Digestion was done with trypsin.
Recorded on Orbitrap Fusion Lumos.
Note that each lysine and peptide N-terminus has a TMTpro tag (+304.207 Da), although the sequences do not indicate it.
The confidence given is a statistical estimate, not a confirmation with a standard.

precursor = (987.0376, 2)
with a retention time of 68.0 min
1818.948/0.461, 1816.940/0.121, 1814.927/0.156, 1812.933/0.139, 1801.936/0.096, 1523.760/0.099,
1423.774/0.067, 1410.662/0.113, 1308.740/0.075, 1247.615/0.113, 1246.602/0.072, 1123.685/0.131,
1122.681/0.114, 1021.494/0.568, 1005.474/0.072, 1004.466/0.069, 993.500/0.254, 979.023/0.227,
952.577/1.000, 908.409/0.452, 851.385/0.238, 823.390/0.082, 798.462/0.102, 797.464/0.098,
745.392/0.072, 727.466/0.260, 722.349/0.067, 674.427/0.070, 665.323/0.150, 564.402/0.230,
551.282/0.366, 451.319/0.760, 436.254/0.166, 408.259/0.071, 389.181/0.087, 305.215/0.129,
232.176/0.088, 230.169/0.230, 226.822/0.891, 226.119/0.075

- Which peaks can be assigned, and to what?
  226.119 -> int PQ; 305.215 -> tag ion; 389.181 -> int PQY; 408.259 -> a1; 436.254 -> b1; 451.319 -> y1; 551.282 -> b2; 564.402 -> y2; 665.323 -> b3; 722.349 -> b4; 727.466 -> y3; 823.390 -> a5; 851.385 -> b5; 908.409 -> b6; 952.577 -> y5; 993.500 -> a7; 1004.466 -> b7-NH3; 1005.474 -> b7-NH3 isotope; 1021.494 -> b7; 1122.681 -> y7; 1123.685 -> y7 isotope; 1246.602 -> b9; 1308.740 -> y9

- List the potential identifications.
  MDNGEGLPQYIK
Conf.: confident, 99%
Other candidates: none

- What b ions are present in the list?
  b1, b2, b3, b4, b5, b6, b7 and b9.

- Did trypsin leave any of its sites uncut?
  No.

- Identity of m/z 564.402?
  m/z 564.402 represents y2, namely the last 2 residues (IK), charge 1+.